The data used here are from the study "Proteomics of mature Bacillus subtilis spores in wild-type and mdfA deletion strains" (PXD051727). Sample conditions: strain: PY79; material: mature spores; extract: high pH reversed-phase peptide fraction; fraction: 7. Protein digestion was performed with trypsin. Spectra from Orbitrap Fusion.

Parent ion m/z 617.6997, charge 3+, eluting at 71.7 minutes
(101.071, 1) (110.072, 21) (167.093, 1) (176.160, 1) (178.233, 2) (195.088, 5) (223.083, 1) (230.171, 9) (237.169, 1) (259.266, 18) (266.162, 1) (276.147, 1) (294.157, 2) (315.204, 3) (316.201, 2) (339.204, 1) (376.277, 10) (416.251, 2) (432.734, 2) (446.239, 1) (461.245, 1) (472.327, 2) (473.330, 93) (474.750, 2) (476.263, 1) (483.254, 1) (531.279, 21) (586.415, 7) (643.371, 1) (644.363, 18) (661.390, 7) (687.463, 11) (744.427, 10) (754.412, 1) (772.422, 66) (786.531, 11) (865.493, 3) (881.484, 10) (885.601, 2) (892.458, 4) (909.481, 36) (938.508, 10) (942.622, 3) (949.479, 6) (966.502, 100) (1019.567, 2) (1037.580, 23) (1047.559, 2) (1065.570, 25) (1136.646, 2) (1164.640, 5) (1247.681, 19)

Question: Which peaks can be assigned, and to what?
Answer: b6 at 966.50 | y2 at 473.33 | b4 at 772.42 | b5 at 909.48 | b7 at 1065.57 | a7 at 1037.58 | H immonium at 110.07 | b2 at 531.28 | b9-H2O at 1247.68 | b3 at 644.36 | y4 at 687.46 | y5 at 786.53 | a6 at 938.51 | y1 at 376.28 | a5 at 881.48 | a4 at 744.43 | cleaved tag at 230.17 | y3 at 586.42 | b6-NH3 at 949.48 | b8 at 1164.64 | int(HG) at 195.09 | b5-NH3 at 892.46 | y7 at 942.62 | a8 at 1136.65 | y6 at 885.60 | int(HGV) at 294.16 | b6-H2O 2+ at 474.75 | b7-H2O at 1047.56 | b1 at 416.25 | y2 2+ at 237.17 | b5-H2O 2+ at 446.24 | int(HG-CO) at 167.09 | b4-H2O at 754.41 | Q immonium at 101.07

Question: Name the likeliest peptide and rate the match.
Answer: (tmt)-WDLQHGVVTIPK(tmt) (almost certain)

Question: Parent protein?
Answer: Glyoxal reductase (yvgN, O32210), residues 221 to 232.

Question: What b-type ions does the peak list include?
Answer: b1, b2, b3, b4, b5, b6, b7 and b8.

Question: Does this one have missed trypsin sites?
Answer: Zero.